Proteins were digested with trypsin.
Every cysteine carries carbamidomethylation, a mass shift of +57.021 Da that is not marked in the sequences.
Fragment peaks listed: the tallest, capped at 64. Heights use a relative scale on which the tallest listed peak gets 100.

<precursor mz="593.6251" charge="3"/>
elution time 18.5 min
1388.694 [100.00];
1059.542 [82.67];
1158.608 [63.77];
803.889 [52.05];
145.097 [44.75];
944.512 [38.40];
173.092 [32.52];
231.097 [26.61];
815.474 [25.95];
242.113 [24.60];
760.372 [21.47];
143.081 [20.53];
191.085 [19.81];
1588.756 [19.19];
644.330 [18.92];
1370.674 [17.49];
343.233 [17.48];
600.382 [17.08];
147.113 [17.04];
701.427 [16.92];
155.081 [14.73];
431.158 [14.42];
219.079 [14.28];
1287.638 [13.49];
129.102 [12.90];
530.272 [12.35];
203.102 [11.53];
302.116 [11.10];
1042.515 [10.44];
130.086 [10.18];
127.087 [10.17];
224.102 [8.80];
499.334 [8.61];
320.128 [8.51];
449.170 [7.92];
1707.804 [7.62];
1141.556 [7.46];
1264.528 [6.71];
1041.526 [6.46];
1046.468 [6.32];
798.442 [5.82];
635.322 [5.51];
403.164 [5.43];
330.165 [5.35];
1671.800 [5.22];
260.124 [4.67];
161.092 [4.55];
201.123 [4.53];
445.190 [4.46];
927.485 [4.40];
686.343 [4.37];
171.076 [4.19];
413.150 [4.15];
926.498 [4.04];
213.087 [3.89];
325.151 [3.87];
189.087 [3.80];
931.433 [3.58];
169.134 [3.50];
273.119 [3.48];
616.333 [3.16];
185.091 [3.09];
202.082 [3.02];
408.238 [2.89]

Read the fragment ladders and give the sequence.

The 3+ precursor ion, m/z 593.6251, has neutral mass 1777.853 Da.

From the C-terminus, the y series, with water plus one proton (19.018) as its origin:
y1 147.113: +128.095 = K
y3 343.233: +196.120 = tentatively P + V, order unknown
y4 499.334: +156.101 = R
y5 600.382: +101.048 = T
y6 701.427: +101.045 = T
y7 815.474: +114.047 = N
y8 944.512: +129.038 = E
y9 1059.542: +115.030 = D
y10 1158.608: +99.066 = V
y11 1287.638: +129.030 = E
y12 1388.694: +101.056 = T
y(n) 1707.804: +319.110 = residues not identified by this step
Gap between the last y ion and the whole peptide (MH+): 71.06 = A

Beginning at a proton (1.007), read the b ions from the N-terminus:
b2 173.092: +172.085 = tentatively A + T, order unknown
b3 260.124: +87.032 = S

Given the precursor mass, the b ion at 173.092 and the y ion at 1707.804 break bonds that are 101.03 apart: T
Given the precursor mass, the b ion at 260.124 and the y ion at 1388.694 break bonds that are 131.05 apart: M

These singly charged ions give only part of the sequence: ATSMTEVDENTTR[196.120 Da]K.

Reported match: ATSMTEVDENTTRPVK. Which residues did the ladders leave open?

- PV: calculated 196.121, observed 196.120
Calculated mass 1777.852 Da; observed 1777.853 Da.

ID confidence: 99%
Ions assigned:
129.102 y1-H2O
130.086 y1-NH3
145.097 a2
147.113 y1
155.081 b2-H2O
161.092 int. TS-CO
171.076 int. TS-H2O
173.092 b2
185.091 int. TT-H2O
189.087 int. TS
191.085 int. SM-CO
203.102 int. TT
213.087 int. TE-H2O
219.079 int. SM
231.097 int. TE
242.113 b3-H2O
260.124 b3
302.116 int. TSM-H2O
320.128 int. TSM
330.165 int. TEV
343.233 y3
408.238 y7++
445.190 int. TEVD
449.170 int. SMTE
499.334 y4
530.272 y9++
600.382 y5
635.322 y11-H2O++
644.330 y11++
686.343 y12-NH3++
701.427 y6
760.372 y13++
798.442 y7-NH3
803.889 y14++
815.474 y7
926.498 y8-H2O
927.485 y8-NH3
944.512 y8
1041.526 y9-H2O
1042.515 y9-NH3
1059.542 y9
1158.608 y10
1287.638 y11
1370.674 y12-H2O
1388.694 y12
1588.756 y14-H2O
1707.804 y15